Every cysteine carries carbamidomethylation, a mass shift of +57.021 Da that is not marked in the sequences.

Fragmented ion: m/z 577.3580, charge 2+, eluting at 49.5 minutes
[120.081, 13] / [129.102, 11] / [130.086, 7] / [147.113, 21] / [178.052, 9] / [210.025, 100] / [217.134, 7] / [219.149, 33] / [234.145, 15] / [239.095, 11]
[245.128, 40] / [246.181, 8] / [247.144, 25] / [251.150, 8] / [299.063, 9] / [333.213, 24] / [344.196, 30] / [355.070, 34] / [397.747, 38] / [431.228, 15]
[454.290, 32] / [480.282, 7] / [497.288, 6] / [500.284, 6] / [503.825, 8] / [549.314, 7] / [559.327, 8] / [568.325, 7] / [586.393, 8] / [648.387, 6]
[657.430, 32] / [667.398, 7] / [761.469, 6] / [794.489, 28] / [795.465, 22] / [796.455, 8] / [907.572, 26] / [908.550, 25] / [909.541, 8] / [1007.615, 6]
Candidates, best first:
1. FVLHAVQLVK, near certain
PTMs: none
Molecular formula: C56H92N14O12
Bond coverage: 8 of 9
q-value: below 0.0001
Protein's organism: Mus musculus
Residues whose order the peaks leave open: Q7-L8
Marked peaks: y1 (147.113); y2 (246.181); y5 (586.393); y6 (657.430); y7 (794.489); y7++ (397.747); y8 (907.572); y8++ (454.290); y9++ (503.825); b2 (247.144); b4 (497.288); b5 (568.325); b6 (667.398); b9 (1007.615); y1-H2O (129.102); y1-NH3 (130.086); a2 (219.149); int LH (251.150); imm. F (120.081)

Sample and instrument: Organism of origin: Mus musculus. Conditions of this sample: material: liver; time: adult; extract: 80S ribosome (monosome) proteins. The proteins underwent trypsin digestion. Spectra were recorded on Orbitrap Fusion Lumos using HCD fragmentation.